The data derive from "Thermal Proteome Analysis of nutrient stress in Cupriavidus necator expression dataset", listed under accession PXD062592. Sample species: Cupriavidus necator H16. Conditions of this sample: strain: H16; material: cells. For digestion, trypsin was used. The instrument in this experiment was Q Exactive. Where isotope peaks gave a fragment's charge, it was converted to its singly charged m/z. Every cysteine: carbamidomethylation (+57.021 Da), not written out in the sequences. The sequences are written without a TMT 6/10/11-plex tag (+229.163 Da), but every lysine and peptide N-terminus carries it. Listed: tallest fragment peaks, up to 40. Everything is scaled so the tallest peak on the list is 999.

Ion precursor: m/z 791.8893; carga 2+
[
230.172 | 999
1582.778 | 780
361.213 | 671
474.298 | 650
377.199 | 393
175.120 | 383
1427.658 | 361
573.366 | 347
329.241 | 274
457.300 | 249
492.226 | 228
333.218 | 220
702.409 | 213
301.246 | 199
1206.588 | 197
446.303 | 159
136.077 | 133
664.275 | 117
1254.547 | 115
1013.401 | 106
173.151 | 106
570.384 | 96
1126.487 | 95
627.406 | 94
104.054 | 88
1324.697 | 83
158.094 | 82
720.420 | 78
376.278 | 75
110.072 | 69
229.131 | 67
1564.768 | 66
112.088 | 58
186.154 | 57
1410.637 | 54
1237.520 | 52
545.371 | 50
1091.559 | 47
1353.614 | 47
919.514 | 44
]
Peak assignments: 175.12 y1; 377.20 y3; 492.23 y4; 664.28 y6; 1013.40 y9; 1126.49 y10; 1254.55 y11; 329.24 b1; 457.30 b2; 570.38 b3; 627.41 b4; 919.51 b6; 1091.56 b8; 1206.59 b9; 158.09 y1-NH3; 229.13 y2-NH3; 1237.52 y11-NH3; 301.25 a1; 1582.78 prec; 104.05 M immonium; 112.09 R-NH3 immonium; 136.08 Y immonium; 230.17 tag ion
Match: VQLGYEGDDMAR (confidence 99%)
Elemental formula: C64[13C]4H108N17[15N]O23S
Monoisotopic mass: 1581.7660 Da
Mass error: -1.2 ppm
Bonds covered: 8 of 11
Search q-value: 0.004
Neutral mass: 1581.764 Da
Stretches of unproven order: Y5-E6, G7-D8, M10-A11